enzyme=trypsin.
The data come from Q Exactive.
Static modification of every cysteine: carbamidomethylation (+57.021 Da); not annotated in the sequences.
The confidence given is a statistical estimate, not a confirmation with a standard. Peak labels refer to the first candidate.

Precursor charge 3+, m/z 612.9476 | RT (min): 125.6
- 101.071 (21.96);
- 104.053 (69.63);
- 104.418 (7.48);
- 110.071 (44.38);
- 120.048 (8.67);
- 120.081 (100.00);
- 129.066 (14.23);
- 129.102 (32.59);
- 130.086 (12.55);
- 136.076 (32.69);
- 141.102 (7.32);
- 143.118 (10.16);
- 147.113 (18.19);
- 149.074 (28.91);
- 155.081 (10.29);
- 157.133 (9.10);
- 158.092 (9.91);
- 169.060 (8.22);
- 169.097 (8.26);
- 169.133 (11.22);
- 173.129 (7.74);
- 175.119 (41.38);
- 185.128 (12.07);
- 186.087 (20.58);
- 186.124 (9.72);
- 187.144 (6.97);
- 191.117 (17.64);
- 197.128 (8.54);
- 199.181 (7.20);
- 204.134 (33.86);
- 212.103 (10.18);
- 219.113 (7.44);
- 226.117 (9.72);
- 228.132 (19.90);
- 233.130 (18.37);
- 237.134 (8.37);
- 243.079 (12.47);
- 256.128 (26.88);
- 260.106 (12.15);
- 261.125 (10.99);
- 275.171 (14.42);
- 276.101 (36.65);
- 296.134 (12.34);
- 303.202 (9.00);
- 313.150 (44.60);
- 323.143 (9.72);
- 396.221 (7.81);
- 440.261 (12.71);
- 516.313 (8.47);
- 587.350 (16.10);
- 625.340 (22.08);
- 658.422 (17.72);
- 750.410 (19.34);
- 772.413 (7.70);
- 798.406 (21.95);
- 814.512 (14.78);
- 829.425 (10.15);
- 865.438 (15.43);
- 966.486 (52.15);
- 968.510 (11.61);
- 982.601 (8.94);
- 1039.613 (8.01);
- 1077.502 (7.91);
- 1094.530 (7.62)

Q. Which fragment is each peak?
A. 147.11 y1 +K; 204.13 y2 +G; 303.20 y3 +V; 440.26 y4 +H; 625.34 y6 +GQ; 772.41 y7 +F; 829.43 y8 +G; 129.07 b2 +GA; 276.10 b3 +M[Oxidation]; 129.10 y1-H2O; 130.09 y1-NH3; 186.12 y2-H2O; 212.10 b3-CH4SO; 396.22 b5-CH4SO; 101.07 a2; 323.14 int GQH; 104.05 imm(M); 110.07 imm(H); 120.08 imm(F)

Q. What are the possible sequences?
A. GAM[Oxidation]LAFDGDNGFGQHVGK [99%]
Likely interfering peptide: MQTDYAELVR/2 at m/z 613.30, with 175.12 y1; 260.11 b2; 516.31 y4; 587.35 y5; 750.41 y6; 865.44 y7; 966.49 y8